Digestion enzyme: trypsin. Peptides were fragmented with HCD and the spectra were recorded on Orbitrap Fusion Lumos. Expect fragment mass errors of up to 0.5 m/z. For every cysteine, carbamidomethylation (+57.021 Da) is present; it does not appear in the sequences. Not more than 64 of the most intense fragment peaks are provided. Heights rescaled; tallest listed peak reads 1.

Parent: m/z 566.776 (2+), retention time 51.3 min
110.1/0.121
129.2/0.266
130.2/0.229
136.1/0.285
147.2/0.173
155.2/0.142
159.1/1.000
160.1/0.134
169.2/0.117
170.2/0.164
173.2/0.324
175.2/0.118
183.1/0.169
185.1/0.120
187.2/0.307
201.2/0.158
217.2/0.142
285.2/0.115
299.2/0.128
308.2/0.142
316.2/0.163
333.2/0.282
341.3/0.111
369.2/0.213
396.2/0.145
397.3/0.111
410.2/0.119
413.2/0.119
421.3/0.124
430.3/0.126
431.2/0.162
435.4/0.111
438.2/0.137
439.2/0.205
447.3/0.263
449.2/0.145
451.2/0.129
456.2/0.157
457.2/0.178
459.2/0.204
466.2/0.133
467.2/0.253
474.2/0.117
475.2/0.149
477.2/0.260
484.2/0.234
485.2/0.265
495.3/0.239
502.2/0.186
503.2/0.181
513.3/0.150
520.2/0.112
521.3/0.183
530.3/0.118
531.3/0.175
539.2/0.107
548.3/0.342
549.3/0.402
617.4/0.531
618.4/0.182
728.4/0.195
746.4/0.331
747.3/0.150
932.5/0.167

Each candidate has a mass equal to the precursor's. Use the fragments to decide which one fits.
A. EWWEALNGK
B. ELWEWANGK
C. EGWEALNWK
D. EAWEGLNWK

Final answer: D, EAWEGLNWK. Matched b and y ions per candidate: 4 for A, 2 for B, 7 for C and 9 for D.

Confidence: very high
Identified fragments: imm W at 159.1, y5 at 617.4, y6 at 746.4, a2 at 173.2, y2 at 333.2, y1-H2O at 129.2, y3 at 447.3, b3-H2O at 369.2, y6-H2O at 728.4, y5 isotope at 618.4, y1 at 147.2, b2-H2O at 183.1, y7 at 932.5, y2-NH3 at 316.2, b2 at 201.2, y6 isotope at 747.3, y3-NH3 at 430.3